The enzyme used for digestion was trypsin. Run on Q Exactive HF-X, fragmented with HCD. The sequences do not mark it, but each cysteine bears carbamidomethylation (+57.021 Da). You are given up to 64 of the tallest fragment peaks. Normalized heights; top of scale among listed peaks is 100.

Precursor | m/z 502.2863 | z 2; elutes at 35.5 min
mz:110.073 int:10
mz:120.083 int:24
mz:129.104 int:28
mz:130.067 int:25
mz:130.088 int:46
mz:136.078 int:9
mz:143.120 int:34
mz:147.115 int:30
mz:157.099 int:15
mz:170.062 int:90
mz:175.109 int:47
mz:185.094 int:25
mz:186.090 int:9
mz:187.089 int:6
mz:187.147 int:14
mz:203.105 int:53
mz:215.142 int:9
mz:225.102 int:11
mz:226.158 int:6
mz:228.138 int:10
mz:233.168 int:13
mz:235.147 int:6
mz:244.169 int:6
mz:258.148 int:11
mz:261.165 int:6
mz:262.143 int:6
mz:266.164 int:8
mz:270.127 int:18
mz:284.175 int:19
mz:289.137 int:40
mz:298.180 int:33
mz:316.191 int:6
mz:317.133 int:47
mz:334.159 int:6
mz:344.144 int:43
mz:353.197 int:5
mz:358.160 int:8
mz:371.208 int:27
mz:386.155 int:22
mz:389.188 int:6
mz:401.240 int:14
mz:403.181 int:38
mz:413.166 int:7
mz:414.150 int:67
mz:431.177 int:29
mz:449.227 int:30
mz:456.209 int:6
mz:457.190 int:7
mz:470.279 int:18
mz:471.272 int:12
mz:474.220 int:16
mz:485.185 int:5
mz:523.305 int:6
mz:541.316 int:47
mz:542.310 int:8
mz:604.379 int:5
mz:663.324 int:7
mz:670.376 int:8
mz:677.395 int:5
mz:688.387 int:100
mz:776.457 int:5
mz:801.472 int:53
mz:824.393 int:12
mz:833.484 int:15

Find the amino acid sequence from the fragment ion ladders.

Precursor m/z = 502.2863, charge = 2+, neutral mass = 1002.558 Da.

y ladder, starting at 19.018 for water plus a proton, read from the C-terminus:
y1 147.115: +128.097 = K
y2 284.175: +137.060 = H
y3 371.208: +87.033 = S
y4 470.279: +99.071 = V
y5 541.316: +71.037 = A
y6 688.387: +147.071 = F
y7 801.472: +113.085 = L/I
Going from the last y ion to the whole peptide (MH+): 202.09 = a gap, perhaps A + M, or T + T

b ladder (N-terminus first), start = proton (1.007):
b2 203.105: +202.098 = a gap consistent with T + T
b3 316.191: +113.086 = L/I

These steps get as far as <202.098>LFAVSHK, leaving the gaps open. Any L could be I.

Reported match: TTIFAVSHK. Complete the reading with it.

Gap 202.098 -> TT (202.095)
The peptide's calculated mass is 1002.550 Da.

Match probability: 99%
Matched peaks: 110.073 Imm-H; 120.083 Imm-F; 129.104 y1-H2O; 130.088 y1-NH3; 147.115 y1; 175.109 a2; 185.094 b2-H2O; 187.147 internal TI-CO; 203.105 b2; 215.142 internal TI; 225.102 internal SH; 233.168 internal IF-CO; 258.148 internal AVS; 261.165 internal IF; 266.164 y2-H2O; 284.175 y2; 298.180 b3-H2O; 316.191 b3; 353.197 y3-H2O; 371.208 y3; 401.240 y7++; 470.279 y4; 523.305 y5-H2O; 541.316 y5; 670.376 y6-H2O; 688.387 y6; 801.472 y7